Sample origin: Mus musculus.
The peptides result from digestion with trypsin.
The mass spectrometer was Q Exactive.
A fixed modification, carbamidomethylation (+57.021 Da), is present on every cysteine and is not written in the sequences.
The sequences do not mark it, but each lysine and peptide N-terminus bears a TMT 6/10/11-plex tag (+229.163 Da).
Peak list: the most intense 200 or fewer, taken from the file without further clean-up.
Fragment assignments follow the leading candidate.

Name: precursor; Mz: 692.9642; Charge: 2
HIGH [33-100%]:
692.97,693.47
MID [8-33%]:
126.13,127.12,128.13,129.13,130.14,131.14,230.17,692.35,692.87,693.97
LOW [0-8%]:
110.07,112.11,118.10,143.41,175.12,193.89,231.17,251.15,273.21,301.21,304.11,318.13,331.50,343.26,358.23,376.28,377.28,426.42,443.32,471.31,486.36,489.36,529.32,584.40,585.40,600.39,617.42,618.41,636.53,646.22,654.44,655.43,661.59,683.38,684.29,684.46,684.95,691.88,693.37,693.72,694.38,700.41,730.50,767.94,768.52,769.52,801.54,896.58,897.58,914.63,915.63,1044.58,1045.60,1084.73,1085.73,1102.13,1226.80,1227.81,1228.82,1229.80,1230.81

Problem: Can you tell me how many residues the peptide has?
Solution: A total of 9 residues.

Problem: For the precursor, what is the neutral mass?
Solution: 1383.914 Da; that is (m/z − 1.00728) times 2.

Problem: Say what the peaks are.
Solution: 126.13 = reporter | 127.12 = reporter | 128.13 = reporter | 129.13 = reporter | 130.14 = reporter | 131.14 = reporter | 230.17 = tag ion | 231.17 = tag ion M+1 | 273.21 = a1 | 301.21 = b1 | 358.23 = b2 | 376.28 = y1 | 377.28 = y1 M+1 | 443.32 = a3 | 471.31 = b3 | 489.36 = y2 | 584.40 = b4 | 585.40 = b4 M+1 | 600.39 = y3-NH3 | 617.42 = y3 | 655.43 = b5 | 684.46 = precursor-NH3^2 | 692.97 = precursor^2 | 693.47 = precursor^2 M+1 | 693.97 = precursor^2 M+2 | 730.50 = y4 | 768.52 = b6 | 769.52 = b6 M+1 | 801.54 = y5 | 896.58 = b7 | 897.58 = b7 M+1 | 914.63 = y6 | 915.63 = y6 M+1 | 1084.73 = y8 | 1085.73 = y8 M+1

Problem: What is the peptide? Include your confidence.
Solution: AGILAIQLK
Estimated probability: 99%

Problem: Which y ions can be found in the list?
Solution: y1, y2, y3, y4, y5, y6 and y8.